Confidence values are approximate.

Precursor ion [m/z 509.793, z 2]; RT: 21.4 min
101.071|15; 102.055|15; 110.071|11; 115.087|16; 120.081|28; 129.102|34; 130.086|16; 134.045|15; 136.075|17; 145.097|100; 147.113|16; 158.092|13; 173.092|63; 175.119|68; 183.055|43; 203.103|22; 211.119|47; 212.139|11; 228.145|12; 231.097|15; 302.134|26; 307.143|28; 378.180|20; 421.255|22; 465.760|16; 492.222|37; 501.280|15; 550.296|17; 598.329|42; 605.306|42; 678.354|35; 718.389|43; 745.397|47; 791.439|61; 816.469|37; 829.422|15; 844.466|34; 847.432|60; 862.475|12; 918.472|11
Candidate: ARIQEFVR
Posterior probability: 99%
Formula: C45H75N15O12; Theoretical neutral mass: 1017.5720 Da; Measured neutral mass: 1017.571 Da; Order taken from the database: A1-R2
Labelled peaks:
175.119: y1
421.255: y3
550.296: y4
678.354: y5
791.439: y6
228.145: b2
598.329: b5
745.397: b6
844.466: b7
158.092: y1-NH3
465.760: y7-NH3 2+
211.119: b2-NH3
816.469: a7
501.280: precursor-NH3 2+
101.071: Imm-Q
102.055: Imm-E
120.081: Imm-F

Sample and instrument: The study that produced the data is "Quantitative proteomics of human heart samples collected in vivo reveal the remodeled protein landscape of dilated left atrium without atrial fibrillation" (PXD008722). Sample species: Homo sapiens. Sample details: material: right atrium biopsy; clinical group: mitral valve regurgitation; fraction: 1. For digestion, trypsin was used. Run on Q Exactive, fragmented with HCD.